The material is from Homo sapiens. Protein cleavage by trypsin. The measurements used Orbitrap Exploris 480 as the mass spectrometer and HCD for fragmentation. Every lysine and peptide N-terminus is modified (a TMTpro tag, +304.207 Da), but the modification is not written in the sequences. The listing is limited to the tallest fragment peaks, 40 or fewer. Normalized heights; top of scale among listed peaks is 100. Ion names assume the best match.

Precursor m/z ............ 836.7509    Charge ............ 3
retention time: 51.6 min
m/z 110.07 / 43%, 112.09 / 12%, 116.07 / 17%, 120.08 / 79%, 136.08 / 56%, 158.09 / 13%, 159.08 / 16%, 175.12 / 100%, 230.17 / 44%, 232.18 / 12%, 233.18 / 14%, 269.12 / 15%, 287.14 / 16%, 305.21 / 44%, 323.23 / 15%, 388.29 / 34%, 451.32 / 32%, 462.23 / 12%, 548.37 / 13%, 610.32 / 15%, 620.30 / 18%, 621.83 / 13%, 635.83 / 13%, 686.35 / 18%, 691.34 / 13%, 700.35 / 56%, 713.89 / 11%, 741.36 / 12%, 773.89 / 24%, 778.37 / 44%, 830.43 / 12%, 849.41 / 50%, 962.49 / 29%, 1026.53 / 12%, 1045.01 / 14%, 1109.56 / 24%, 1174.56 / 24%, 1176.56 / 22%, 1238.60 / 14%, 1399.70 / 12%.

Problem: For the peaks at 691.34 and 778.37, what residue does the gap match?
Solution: Gap of 87.03 observed, consistent with residue mass 87.03 for serine (S).

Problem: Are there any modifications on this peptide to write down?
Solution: No reportable modification.

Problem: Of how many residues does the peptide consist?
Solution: Length: 20 residues.

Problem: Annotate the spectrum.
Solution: y_1 175.12, F immonium 120.08, b_9^2 700.35, y_9 849.41, tag ion 305.21, y_8 778.37, y_10 962.49, y_11 1109.56, b_10^2 773.89, y_6 620.30, y_2-17 287.14, internal AS 159.08, y_19^2 1045.01, y_12 1238.60, y_1-17 158.09, b_8^2 635.83, y_7 691.34, R-17 immonium 112.09, b_9 1399.70, b_11^2 830.43, y_4 462.23

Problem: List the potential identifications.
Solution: DRFFQGSQEFLASASASAER [high, 99%]

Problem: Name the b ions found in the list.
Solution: b8, b9, b10 and b11.